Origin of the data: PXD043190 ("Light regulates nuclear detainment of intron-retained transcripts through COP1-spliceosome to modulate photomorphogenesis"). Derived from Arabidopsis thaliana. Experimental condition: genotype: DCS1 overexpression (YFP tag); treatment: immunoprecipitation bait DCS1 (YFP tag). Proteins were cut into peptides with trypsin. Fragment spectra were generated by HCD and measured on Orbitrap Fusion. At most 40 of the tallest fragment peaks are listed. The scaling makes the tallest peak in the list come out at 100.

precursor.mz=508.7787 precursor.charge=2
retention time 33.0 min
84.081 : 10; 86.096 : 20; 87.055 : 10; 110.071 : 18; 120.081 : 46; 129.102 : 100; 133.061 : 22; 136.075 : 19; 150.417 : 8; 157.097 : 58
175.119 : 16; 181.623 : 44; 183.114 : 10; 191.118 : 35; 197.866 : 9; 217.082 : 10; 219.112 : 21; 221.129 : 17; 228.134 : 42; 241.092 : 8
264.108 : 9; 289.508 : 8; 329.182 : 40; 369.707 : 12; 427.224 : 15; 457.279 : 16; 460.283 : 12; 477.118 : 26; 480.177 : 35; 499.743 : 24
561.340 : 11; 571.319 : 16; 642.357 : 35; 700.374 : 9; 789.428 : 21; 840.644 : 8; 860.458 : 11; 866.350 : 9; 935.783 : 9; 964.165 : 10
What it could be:
* GVAFANKPAAA (confidence 0.99)
Modifications: none; Formula: C46H73N13O13; Backbone bonds with an ion: 6 of 10; Measured neutral mass: 1015.543 Da; Order not fixed by the main ion series: G1-V2, P8-A11
Interpreted peaks:
m/z 129.102: a2
m/z 157.097: b2
m/z 120.081: imm(F)
m/z 228.134: b3
m/z 329.182: y4
m/z 191.118: internal AF-CO
m/z 642.357: y7
m/z 219.112: internal AF
m/z 789.428: y8
m/z 571.319: y6
m/z 457.279: y5
m/z 860.458: y9
m/z 87.055: imm(N)
m/z 84.081: imm(K-NH3)